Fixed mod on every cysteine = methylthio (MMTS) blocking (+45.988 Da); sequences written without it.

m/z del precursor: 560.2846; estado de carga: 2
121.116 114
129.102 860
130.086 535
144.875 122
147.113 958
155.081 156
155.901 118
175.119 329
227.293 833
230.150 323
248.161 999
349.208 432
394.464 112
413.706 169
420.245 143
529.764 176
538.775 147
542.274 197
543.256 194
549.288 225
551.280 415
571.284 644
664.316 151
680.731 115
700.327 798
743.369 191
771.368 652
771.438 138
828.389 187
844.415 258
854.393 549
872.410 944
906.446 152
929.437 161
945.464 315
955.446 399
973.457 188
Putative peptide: GREIDEATTK - 99%
Elemental formula: C45H78N14O19
Monoisotopic mass: 1118.5568 Da
Error: -1.9 ppm
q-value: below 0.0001
Residues whose order the peaks leave open: G1-R2, E3-I4
Annotated peaks:
129.102 → y1-H2O
130.086 → y1-NH3
147.113 → y1
230.150 → y2-H2O
248.161 → y2
349.208 → y3
420.245 → y4
549.288 → y5
551.280 → precursor-H2O^2
571.284 → b5
664.316 → y6
700.327 → b6
743.369 → a7
771.368 → b7
844.415 → a8
872.410 → b8
906.446 → y8
945.464 → a9
955.446 → b9-H2O
973.457 → b9

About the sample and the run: The biological material was derived from Arabidopsis thaliana. Digest: trypsin. Instrument used: Orbitrap Exploris 480. Fragmentation used: HCD.